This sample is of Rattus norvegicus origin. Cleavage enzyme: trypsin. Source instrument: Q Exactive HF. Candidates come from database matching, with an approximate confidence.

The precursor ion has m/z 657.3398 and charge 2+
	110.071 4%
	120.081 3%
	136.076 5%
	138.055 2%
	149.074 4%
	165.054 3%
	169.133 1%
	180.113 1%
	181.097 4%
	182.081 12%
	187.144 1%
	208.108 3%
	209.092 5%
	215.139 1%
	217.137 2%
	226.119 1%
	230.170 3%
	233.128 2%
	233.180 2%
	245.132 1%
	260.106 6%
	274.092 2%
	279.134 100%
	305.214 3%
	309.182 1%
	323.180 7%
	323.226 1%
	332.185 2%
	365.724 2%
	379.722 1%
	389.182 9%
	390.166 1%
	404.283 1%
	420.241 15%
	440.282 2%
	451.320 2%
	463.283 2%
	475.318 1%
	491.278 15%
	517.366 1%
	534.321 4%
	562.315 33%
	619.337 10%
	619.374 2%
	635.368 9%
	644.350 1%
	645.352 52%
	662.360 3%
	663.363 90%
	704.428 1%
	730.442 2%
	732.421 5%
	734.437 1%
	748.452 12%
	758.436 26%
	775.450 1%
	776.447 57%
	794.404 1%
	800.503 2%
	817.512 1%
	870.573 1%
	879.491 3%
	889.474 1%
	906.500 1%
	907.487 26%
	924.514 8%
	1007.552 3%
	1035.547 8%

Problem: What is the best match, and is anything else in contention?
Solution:
1. [TMTpro]-DAATIMQPY, probability 99%

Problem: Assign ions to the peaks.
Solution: 136.076 = Y immonium | 182.081 = y1 | 187.144 = int. TI-CO | 215.139 = int. TI | 217.137 = int. IM-CO | 226.119 = int. QP | 245.132 = int. IM | 260.106 = int. MQ | 279.134 = y2 | 305.214 = intact tag | 389.182 = y3-H2O | 390.166 = y3-NH3 | 420.241 = b1 | 463.283 = a2 | 491.278 = b2 | 534.321 = a3 | 562.315 = b3 | 635.368 = a4 | 645.352 = b4-H2O | 663.363 = b4 | 748.452 = a5 | 758.436 = b5-H2O | 776.447 = b5 | 879.491 = a6 | 889.474 = b6-H2O | 907.487 = b6 | 1007.552 = a7 | 1035.547 = b7

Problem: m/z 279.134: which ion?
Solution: m/z 279.134 is assigned as y2, that is, the last 2 residues (PY), charge 1+.

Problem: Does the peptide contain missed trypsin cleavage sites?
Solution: Missed sites: 0.

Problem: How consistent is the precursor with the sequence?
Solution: The calculated m/z is 657.3402, so the error is -0.6 ppm.

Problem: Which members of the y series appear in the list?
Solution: y1 and y2.